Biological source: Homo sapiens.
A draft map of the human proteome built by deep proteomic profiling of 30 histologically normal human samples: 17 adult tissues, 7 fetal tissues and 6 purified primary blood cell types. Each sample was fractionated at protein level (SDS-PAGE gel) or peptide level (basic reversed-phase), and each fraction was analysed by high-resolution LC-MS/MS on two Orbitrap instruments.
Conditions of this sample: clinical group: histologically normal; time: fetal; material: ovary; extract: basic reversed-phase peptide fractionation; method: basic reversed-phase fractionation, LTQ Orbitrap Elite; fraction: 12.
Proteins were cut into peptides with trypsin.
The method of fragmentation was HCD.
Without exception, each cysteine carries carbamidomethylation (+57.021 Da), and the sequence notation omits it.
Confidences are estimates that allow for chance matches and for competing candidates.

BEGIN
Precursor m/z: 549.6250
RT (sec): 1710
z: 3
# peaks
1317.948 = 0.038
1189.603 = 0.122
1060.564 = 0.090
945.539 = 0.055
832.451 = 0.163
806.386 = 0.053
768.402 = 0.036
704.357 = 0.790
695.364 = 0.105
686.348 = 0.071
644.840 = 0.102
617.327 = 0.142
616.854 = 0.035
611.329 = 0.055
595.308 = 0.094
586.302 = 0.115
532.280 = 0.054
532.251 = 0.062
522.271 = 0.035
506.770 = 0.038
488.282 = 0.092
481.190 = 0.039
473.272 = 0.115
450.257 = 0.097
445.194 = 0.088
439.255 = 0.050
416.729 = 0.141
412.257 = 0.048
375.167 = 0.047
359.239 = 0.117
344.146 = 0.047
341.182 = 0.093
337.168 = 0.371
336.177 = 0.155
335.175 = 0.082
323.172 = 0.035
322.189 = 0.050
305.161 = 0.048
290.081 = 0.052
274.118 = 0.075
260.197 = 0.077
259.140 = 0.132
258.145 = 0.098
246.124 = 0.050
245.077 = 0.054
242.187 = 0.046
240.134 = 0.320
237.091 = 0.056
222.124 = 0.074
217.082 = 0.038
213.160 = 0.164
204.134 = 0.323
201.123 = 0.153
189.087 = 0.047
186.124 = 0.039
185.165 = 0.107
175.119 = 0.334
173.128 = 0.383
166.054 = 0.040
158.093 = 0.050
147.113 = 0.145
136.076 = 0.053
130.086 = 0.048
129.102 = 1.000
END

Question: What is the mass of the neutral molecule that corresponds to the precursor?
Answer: 1645.853 Da = 3 × (m/z − 1.00728).

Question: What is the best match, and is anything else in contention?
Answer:
* EKTVEDLKSEELAR, probability 0.99

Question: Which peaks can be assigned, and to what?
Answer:
m/z 175.119: y1+
m/z 359.239: y3+
m/z 488.282: y4+
m/z 617.327: y5+
m/z 704.357: y6+
m/z 832.451: y7+
m/z 416.729: y7++
m/z 945.539: y8+
m/z 473.272: y8++
m/z 1060.564: y9+
m/z 1189.603: y10+
m/z 595.308: y10++
m/z 644.840: y11++
m/z 695.364: y12++
m/z 258.145: b2+
m/z 158.093: y1-NH3+
m/z 686.348: y6-H2O+
m/z 522.271: y9-NH3++
m/z 586.302: y10-H2O++
m/z 240.134: b2-H2O+
m/z 341.182: b3-H2O+
m/z 506.770: b9-H2O++
m/z 173.128: int TV-CO
m/z 189.087: int SE-CO
m/z 201.123: int TV
m/z 217.082: int SE
m/z 242.187: int LK
m/z 245.077: int ED
m/z 344.146: int VED
m/z 445.194: int TVED

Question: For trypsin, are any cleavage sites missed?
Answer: The enzyme failed to cut after K2 and K8, giving a count of 2.

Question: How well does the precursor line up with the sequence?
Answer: The calculated m/z comes out at 549.6247, for an error of +0.5 ppm.